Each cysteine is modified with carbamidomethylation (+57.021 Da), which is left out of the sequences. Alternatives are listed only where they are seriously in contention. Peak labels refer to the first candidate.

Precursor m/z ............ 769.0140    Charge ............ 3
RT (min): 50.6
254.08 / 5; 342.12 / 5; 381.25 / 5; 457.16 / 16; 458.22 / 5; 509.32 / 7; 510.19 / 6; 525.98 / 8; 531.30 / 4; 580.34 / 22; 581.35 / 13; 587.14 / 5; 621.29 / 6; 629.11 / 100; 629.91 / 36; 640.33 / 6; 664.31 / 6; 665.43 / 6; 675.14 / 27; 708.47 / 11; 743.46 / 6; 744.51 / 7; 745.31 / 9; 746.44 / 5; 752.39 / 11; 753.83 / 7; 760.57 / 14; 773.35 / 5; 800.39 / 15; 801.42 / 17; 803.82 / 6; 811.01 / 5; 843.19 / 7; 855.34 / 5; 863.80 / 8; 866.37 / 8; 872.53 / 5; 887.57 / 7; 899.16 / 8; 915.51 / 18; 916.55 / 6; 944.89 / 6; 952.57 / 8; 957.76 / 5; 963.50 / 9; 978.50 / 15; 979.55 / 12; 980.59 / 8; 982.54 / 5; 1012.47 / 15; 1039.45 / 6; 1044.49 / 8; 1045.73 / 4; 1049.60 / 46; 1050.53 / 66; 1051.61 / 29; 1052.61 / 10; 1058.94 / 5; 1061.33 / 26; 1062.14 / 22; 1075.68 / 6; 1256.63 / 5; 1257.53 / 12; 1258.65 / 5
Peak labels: 381.25 is y3; 509.32 is y4; 580.34 is y5; 743.46 is y6; 800.39 is y7; 915.51 is y8; 1256.63 is y11; 629.11 is y11²⁺; 664.31 is y12²⁺; 1061.33 is y19²⁺; 978.50 is b9; 1049.60 is b10; 899.16 is b17²⁺; 916.55 is y8 iso1; 979.55 is b9 iso1
Matches:
- AISMGFHYAAPDEDGYAQYAK (firm, 99%)
PTMs: none
Molecular formula: C104H145N25O33S
Calculated mass: 2304.0157 Da
Explained intensity: 37%
Backbone bonds with an ion: 9 of 20
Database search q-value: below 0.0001
Observed mass: 2304.020 Da
Order not shown by the fragments: A1-I2, S3-A9, P11-E13, Y19-K21

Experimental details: Organism of origin: Cutibacterium granulosum DSM 20700. The proteins underwent trypsin digestion. Instrument = Orbitrap Fusion Lumos; fragmentation = CID. Fragment masses are of low resolution, good to about 0.5 m/z.